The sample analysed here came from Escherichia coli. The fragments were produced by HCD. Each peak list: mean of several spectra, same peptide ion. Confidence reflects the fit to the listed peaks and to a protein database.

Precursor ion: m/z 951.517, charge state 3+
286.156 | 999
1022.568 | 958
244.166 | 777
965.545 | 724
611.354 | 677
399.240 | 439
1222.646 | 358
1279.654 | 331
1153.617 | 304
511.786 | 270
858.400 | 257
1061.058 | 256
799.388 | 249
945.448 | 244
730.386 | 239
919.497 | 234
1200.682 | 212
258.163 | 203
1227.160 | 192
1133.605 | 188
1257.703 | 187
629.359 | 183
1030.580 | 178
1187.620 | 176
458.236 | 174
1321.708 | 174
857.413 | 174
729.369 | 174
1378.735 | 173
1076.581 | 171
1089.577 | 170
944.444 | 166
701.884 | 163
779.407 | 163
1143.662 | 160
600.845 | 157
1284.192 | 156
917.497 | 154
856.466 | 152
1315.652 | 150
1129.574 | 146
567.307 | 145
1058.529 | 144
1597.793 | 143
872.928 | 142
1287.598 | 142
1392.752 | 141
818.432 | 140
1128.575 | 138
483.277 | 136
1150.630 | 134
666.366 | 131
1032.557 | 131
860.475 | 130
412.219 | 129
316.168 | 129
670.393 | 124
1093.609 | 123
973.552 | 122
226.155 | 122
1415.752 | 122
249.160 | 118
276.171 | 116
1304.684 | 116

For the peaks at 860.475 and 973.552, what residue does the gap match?
The peaks are 113.077 apart, matching leucine or isoleucine (L/I) with residue mass 113.084.

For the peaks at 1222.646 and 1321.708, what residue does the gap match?
Between the peaks lies a gap of 99.062, matching valine (V), for which the residue mass is 99.068.

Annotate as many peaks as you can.
244.166 y2 +PK | 611.354 y6 | 965.545 y9 +PEK | 483.277 y9²⁺ | 1093.609 y10 +Q | 1222.646 y11 +E | 1321.708 y12 +V | 1392.752 y13 +A | 1284.192 y24²⁺ | 856.466 y24³⁺ | 286.156 b2 +VW | 399.240 b3 +I | 860.475 b7 | 973.552 b8 +I | 1143.662 b10 +LG | 1200.682 b11 +G | 600.845 b11²⁺ | 226.155 y2-H2O | 1076.581 y10-NH3 | 1304.684 y12-NH3 | 818.432 y15-NH3²⁺ | 258.163 a2 | 276.171 int(FK)

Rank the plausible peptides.
VWIFKGEILGGM[Oxidation]A[Trimethyl]AVEQPEKPAAQPK
Confidence: 0.98
Other contenders: none in contention